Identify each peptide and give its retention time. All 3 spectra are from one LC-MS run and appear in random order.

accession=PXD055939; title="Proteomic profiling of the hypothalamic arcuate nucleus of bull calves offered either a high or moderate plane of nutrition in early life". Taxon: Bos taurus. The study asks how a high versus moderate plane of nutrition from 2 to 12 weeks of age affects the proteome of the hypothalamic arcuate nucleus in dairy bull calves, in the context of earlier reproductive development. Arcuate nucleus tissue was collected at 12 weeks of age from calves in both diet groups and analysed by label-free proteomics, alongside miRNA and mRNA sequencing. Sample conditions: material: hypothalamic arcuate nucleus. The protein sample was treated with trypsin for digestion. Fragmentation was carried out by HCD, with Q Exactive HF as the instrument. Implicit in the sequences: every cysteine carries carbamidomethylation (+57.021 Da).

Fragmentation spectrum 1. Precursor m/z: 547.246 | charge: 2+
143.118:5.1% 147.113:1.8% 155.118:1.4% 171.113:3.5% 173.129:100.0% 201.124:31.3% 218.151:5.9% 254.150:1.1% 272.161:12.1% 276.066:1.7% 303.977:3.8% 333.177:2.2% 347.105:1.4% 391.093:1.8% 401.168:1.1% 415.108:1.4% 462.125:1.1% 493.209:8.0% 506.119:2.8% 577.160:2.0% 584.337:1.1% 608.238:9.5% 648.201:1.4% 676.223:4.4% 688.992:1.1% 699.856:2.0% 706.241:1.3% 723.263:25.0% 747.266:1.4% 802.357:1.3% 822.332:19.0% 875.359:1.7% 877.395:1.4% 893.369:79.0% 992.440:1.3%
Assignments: [(147.113, "y1+ +K"), (218.151, "y2+ +A"), (333.177, "y3+ +D"), (493.209, "y4+ +C"), (608.238, "y5+ +D"), (723.263, "y6+ +N[Deamidated]"), (822.332, "y7+ +V"), (893.369, "y8+ +A"), (992.440, "y9+ +V"), (201.124, "b2+ +TV"), (272.161, "b3+ +A"), (706.241, "y6-NH3+"), (875.359, "y8-H2O+"), (254.150, "b3-H2O+"), (173.129, "a2+"), (143.118, "internal VA-CO"), (171.113, "internal VA"), (276.066, "internal DC"), (347.105, "internal CDA"), (391.093, "internal N[Deamidated]DC"), (401.168, "internal AVN[Deamidated]D"), (506.119, "internal N[Deamidated]DCD")]
Proposed peptide: TVAVN[Deamidated]DCDAK
Estimated probability: 0.99
RT (min): 19.7

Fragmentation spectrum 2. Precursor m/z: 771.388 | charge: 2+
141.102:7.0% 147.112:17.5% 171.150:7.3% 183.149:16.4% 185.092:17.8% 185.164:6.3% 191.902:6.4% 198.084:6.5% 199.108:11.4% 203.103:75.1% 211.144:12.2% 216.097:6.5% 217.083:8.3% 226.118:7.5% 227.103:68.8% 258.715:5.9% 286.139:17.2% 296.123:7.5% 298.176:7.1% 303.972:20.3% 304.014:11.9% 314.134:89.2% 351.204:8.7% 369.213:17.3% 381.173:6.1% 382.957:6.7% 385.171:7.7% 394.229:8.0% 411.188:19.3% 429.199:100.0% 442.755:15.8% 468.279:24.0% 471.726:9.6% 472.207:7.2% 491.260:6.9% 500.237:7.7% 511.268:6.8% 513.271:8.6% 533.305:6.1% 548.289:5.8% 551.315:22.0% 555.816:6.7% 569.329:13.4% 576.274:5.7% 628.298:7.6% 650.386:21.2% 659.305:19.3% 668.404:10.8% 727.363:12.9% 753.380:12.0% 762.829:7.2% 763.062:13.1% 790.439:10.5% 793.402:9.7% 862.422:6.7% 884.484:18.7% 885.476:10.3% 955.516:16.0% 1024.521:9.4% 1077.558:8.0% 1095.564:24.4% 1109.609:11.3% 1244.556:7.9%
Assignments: [(203.103, "y2+ +SP"), (429.199, "y4+ +PE"), (500.237, "y5+ +A"), (211.144, "b2+ +PI"), (298.176, "b3+ +S"), (369.213, "b4+ +A"), (468.279, "b5+ +V"), (569.329, "b6+ +T"), (668.404, "b7+ +V"), (884.484, "b9+ +TD"), (955.516, "b10+ +A"), (185.092, "y2-H2O+"), (314.134, "y3-H2O+"), (411.188, "y4-H2O+"), (351.204, "b4-H2O+"), (551.315, "b6-H2O+"), (650.386, "b7-H2O+"), (1024.521, "b11-H2O+"), (1095.564, "b12-H2O+"), (183.149, "a2+"), (199.108, "internal PE-CO"), (217.083, "internal TD"), (227.103, "internal PE"), (385.171, "internal SAPE")]
Proposed peptide: PISAVTVTDASAPESP
Estimated probability: 0.99
RT (min): 59.0

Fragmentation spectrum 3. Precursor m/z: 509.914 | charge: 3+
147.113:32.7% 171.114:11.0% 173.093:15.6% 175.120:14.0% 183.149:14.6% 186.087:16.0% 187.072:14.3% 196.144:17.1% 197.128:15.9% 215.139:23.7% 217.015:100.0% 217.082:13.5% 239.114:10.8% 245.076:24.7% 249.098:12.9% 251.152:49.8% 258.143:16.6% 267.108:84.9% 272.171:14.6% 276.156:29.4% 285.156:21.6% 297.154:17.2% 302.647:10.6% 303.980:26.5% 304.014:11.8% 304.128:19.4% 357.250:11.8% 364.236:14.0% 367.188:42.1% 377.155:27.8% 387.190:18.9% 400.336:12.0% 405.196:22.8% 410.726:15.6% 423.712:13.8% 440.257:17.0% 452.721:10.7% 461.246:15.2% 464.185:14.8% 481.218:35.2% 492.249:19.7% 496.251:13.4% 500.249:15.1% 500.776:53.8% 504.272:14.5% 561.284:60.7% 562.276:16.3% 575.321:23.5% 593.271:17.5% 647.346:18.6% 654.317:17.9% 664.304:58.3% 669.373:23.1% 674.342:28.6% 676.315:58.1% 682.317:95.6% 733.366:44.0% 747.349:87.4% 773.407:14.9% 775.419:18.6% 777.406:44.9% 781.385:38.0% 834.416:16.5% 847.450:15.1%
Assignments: [(147.113, "y1+ +K"), (276.156, "y2+ +E"), (405.196, "y3+ +E"), (504.272, "y4+ +V"), (561.284, "y5+ +G"), (676.315, "y6+ +N[Deamidated]"), (747.349, "y7+ +A"), (423.712, "y8++ +V"), (251.152, "b2+ +LH"), (682.317, "b7+"), (781.385, "b8+ +V"), (562.276, "b12++"), (258.143, "y2-H2O+"), (387.190, "y3-H2O+"), (593.271, "b6-H2O+"), (664.304, "b7-H2O+"), (834.416, "b9-H2O+"), (654.317, "a7+")]
Proposed peptide: LHEGSSAVAN[Deamidated]GVEEK
Estimated probability: 0.98
RT (min): 25.5